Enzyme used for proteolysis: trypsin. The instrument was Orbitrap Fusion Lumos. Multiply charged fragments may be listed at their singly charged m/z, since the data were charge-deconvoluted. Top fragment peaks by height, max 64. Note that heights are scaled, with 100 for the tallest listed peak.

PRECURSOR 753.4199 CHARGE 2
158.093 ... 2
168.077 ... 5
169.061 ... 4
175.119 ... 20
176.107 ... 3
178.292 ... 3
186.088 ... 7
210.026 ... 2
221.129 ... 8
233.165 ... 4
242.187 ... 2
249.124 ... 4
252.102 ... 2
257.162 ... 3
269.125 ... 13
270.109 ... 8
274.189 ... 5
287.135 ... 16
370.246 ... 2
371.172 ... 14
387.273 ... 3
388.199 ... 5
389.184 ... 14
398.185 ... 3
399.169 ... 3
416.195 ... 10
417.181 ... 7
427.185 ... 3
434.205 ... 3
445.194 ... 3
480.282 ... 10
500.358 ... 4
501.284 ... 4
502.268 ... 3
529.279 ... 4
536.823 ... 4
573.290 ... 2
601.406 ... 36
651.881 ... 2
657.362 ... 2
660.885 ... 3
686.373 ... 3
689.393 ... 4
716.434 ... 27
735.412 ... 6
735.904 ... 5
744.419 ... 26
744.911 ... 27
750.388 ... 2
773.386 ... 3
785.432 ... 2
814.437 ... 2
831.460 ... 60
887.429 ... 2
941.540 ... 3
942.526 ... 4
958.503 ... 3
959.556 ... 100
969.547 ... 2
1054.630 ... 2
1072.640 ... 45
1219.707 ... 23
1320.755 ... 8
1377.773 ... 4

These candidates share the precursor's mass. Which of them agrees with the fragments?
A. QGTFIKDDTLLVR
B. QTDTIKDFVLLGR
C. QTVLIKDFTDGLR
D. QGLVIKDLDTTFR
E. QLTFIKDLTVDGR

A

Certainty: 99%
Explained peaks: 158.09 a2, 168.08 b2-H2O, 169.06 b2-NH3, 175.12 y1, 186.09 b2, 221.13 TF-CO internal, 242.19 IK internal, 249.12 TF internal, 257.16 y2-NH3, 269.13 b3-H2O, 270.11 b3-NH3, 274.19 y2, 287.14 b3, 370.25 y3-NH3, 387.27 y3, 416.20 b4-H2O, 417.18 b4-NH3, 434.21 b4, 445.19 DDTL internal, 480.28 y8 2+, 500.36 y4, 529.28 b5-H2O, 536.82 y9 2+, 601.41 y5, 651.88 y11-H2O 2+, 660.89 y11 2+, 689.39 y12 2+, 716.43 y6, 744.42 precursor-H2O 2+, 744.91 precursor-NH3 2+, 773.39 b7-NH3, 814.44 y7-NH3, 831.46 y7, 887.43 b8-H2O, 941.54 y8-H2O, 942.53 y8-NH3, 959.56 y8, 1054.63 y9-H2O, 1072.64 y9, 1219.71 y10, 1320.76 y11, 1377.77 y12